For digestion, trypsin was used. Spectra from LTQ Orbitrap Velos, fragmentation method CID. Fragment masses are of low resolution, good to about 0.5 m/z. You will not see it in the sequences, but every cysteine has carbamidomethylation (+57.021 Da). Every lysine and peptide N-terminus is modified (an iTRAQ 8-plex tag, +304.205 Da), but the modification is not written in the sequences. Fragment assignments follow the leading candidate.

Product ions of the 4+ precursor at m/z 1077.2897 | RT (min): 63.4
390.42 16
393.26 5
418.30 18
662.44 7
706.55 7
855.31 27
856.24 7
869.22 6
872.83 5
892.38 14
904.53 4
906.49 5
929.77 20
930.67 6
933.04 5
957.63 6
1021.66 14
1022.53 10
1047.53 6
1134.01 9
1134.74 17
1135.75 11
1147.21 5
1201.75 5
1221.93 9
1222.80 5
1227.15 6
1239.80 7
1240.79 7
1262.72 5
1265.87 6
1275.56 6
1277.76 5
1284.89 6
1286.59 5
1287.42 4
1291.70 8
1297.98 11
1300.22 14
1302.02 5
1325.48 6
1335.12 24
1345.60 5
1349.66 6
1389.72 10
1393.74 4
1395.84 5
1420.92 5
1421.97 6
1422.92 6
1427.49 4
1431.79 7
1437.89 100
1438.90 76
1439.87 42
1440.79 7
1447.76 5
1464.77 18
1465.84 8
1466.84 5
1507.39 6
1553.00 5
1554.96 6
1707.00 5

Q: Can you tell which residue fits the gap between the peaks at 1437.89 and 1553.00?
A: Subtraction gives 115.11, which matches the residue mass of aspartate (D) (115.03).

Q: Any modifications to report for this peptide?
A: No, none.

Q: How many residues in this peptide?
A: Peptide length = 34 residues.

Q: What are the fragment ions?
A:
y5 662.44
y7 +PI 872.83
y8 +G 929.77
y10 +YF 1239.80
y12 +PT 1437.89
y13 +D 1553.00
y14(2+) +R 855.31
y21(2+) 1221.93
y22(2+) +E 1286.59
y24(2+) +RD 1421.97
b3 +LCQ 706.55
b5 +GE 892.38
b6 +E 1021.66
b7 +L 1134.74
b8 +Q 1262.72
b9 +S 1349.66
b10 +D 1464.77
b13(2+) +RDE 933.04
y12-NH3 1420.92
b10-NH3 1447.76
a1 390.42
b1 or y3-NH3 418.30
y19-H2O(2+) or y19-NH3(2+) 1134.01
y8+i 930.67
b6+i 1022.53
b7+i 1135.75
y10+i 1240.79
y12+i 1438.90
b10+i 1465.84

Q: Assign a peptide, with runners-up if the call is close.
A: LCQGEELQSDRDETGAYLIDRDPTYFGPILNFLR
Conf.: 0.99
Lower-ranked matches: n/a

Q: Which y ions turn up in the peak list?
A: y5, y7, y8, y10, y12, y13, y14, y21, y22 and y24.

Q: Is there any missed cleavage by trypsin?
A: 2 altogether: after R11 and R21.

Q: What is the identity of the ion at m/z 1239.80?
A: m/z 1239.80 is labelled y10, which refers to the last 10 residues (YFGPILNFLR), charge 1+.